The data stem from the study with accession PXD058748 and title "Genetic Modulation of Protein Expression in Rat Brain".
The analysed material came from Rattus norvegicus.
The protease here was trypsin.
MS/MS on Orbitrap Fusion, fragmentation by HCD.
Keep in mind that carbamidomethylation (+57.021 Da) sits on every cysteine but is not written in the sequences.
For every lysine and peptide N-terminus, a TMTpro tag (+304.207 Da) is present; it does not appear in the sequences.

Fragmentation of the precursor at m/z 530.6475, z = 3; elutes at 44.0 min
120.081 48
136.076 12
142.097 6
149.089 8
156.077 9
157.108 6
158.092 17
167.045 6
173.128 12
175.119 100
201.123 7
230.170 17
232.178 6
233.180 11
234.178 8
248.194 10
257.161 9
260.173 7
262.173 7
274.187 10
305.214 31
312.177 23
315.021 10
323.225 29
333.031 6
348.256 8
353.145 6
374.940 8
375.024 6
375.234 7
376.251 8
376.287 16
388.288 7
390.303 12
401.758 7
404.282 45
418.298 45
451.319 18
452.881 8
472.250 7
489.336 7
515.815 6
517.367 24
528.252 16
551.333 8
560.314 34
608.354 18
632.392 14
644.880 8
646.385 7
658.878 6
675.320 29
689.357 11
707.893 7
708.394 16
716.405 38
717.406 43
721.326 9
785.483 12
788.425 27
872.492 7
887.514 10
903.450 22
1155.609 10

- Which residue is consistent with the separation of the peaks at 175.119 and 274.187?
  Observed 99.068, residue mass 99.068, matched to valine (V).

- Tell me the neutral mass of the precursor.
  That works out to 1588.921 Da: (m/z − 1.00728) × 3.

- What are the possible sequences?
  ILRDVEANTVR
Confidence: almost certain

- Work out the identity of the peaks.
  y1-H2O (157.108), y1-NH3 (158.092), y1 (175.119), y2-NH3 (257.161), y2 (274.187), whole tag (305.214), y3 (375.234), a1 (390.303), b4^2 (401.758), b1 (418.298), y4-NH3 (472.250), b6^2 (515.815), b7^2 (551.333), y5 (560.314), b8^2 (608.354), b9^2 (658.878), y6 (689.357), b4-NH3 (785.483), y7 (788.425), y8 (903.450), y10-NH3 (1155.609)

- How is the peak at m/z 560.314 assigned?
  m/z 560.314 is identified as y5, representing the last 5 residues (ANTVR), charge 1+.